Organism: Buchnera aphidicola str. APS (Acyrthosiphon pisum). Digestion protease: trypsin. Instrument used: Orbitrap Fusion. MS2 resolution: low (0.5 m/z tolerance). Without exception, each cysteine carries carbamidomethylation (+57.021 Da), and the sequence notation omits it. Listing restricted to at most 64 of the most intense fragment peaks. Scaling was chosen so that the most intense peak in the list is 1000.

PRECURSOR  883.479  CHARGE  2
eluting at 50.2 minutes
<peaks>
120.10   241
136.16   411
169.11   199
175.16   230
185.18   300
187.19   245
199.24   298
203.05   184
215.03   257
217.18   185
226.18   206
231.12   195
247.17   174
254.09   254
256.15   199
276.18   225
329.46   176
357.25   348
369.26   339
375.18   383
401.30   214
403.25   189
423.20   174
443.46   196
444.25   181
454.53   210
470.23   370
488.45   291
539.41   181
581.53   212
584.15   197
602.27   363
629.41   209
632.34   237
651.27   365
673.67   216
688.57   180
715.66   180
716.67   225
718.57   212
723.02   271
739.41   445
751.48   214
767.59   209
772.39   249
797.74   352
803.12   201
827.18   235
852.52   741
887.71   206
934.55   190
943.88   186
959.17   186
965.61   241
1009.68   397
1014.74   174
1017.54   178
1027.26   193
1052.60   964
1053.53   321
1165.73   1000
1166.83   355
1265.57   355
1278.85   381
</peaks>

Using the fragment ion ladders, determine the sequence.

Precursor m/z = 883.479, charge = 2+, neutral mass = 1764.943 Da.

y ladder, read from the C-terminal end, beginning with water plus a proton (19.018):
y1 175.16: +156.14 = R
y2 276.18: +101.02 = T
y4 602.27: +326.09 = maybe Y + Y
y5 739.41: +137.14 = H
y6 852.52: +113.11 = L/I
y7 965.61: +113.09 = L/I
y8 1052.60: +86.99 = S
y9 1165.73: +113.13 = L/I
y10 1278.85: +113.12 = L/I
Intact peptide (MH+) less the final y ion: 487.10 = unidentified residues

Combined: [487.10]LLSLLH[326.09]TR. These steps give only the mass of each gap. I and L are not distinguished.

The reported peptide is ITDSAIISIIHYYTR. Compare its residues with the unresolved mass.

ITDSA accounts for the 487.10 gap (calc. 487.228).
YY accounts for the 326.09 gap (calc. 326.127).
The whole peptide comes to 1764.941 Da, against 1764.943 measured.

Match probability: 0.99
Fragment assignments: Imm-Y = 136.16, y1 = 175.16, a2 = 187.19, y2 = 276.18, b5-H2O = 470.23, y4 = 602.27, y5 = 739.41, y14++ = 827.18, y6 = 852.52, y7 = 965.61, b10-H2O = 1009.68, y8 = 1052.60, y8 iso1 = 1053.53, y9 = 1165.73, y9 iso1 = 1166.83, y10 = 1278.85